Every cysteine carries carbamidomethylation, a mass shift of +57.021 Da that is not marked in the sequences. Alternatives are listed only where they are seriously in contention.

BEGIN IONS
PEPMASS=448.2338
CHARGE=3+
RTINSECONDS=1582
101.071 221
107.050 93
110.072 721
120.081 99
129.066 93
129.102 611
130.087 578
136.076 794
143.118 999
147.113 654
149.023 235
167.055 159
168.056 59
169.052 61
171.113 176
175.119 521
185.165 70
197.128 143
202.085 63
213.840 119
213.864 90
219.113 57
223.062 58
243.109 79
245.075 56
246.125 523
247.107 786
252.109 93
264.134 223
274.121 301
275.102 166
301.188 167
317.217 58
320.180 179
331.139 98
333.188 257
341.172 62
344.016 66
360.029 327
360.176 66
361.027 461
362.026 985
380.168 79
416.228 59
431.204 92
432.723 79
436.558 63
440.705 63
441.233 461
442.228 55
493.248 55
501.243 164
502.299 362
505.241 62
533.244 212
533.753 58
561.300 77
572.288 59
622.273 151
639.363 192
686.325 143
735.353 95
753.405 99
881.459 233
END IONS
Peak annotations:
y1 +K: 147.11
y3 +GI: 317.22
y5 +GQ: 502.30
y6 +H: 639.36
y6++: 320.18
y7 +N: 753.41
y9 +GA: 881.46
y9++: 441.23
y1-H2O: 129.10
y1-NH3: 130.09
y9-NH3++: 432.72
b2-H2O: 274.12
b2-NH3: 275.10
b3-H2O: 331.14
b5-H2O: 501.24
b6-H2O: 572.29
b7-H2O: 686.33
b9-H2O++: 440.71
b11-H2O++: 533.24
a1: 101.07
a2: 264.13
parent-H2O+++: 442.23
int. GA: 129.07
int. GI-CO: 143.12
int. GI: 171.11
int. GAN: 243.11
int. NH: 252.11
int. GANH: 380.17
Imm-H: 110.07
Imm-Y: 136.08
Peptide call: QYGIGANHGQGIK (almost certain, 99%)
Monoisotopic mass: 1341.6789 Da
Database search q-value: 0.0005
Order taken from the database: Q1-I4, G5-A6, G9-Q10, G11-I12

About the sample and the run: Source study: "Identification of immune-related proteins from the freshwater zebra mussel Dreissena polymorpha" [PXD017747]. Organism(s): Dreissena polymorpha. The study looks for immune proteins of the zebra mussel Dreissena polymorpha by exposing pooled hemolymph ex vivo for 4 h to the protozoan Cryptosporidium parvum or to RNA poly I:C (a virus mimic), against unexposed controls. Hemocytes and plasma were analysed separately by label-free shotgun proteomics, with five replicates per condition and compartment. Digestion was done with trypsin. Acquired on Q Exactive HF.